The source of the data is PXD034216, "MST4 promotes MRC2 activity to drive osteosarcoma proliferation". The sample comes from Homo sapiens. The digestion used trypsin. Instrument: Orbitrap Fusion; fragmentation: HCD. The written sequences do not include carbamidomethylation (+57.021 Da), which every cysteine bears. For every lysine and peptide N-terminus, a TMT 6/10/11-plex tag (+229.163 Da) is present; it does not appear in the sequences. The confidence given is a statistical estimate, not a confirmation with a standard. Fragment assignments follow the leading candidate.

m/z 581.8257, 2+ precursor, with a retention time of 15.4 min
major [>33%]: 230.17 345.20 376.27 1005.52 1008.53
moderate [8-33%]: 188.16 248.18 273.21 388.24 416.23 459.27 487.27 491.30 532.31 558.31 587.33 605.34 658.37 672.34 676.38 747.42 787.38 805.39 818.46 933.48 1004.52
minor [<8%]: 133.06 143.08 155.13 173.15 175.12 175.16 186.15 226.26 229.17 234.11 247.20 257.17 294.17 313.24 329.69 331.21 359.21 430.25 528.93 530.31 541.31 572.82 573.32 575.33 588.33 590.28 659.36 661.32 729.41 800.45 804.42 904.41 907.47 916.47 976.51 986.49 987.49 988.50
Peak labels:
y1 +K 376.27
y2 +D 491.30
y3 +N 605.34
y4 +A 676.38
y5 +A 747.42
y6 +A 818.46
b1 +N[Deamidated] 345.20
b2 +A 416.23
b3 +A 487.27
b4 +A 558.31
b6 +ND 787.38
y3-H2O 587.33
y4-H2O 658.37
y4-H2O^2 329.69
y5-H2O 729.41
y6-H2O 800.45
a2 388.24
a3 459.27
a4 530.31
precursor-H2O^2 572.82
internal-AA 143.08
tag ion 230.17
Peptide: N[Deamidated]AAANDK
Confidence in the match: 0.99
Mods: deamidation on N1; Elemental formula: C43[13C]8H85N11[15N]2O17; Theoretical neutral mass: 1161.6395 Da; Precursor mass error: -2.3 ppm; Share of listed intensity explained: 58%; Cleavages seen: 6 of 6; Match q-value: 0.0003; Species: Homo sapiens; Precursor neutral mass: 1161.637 Da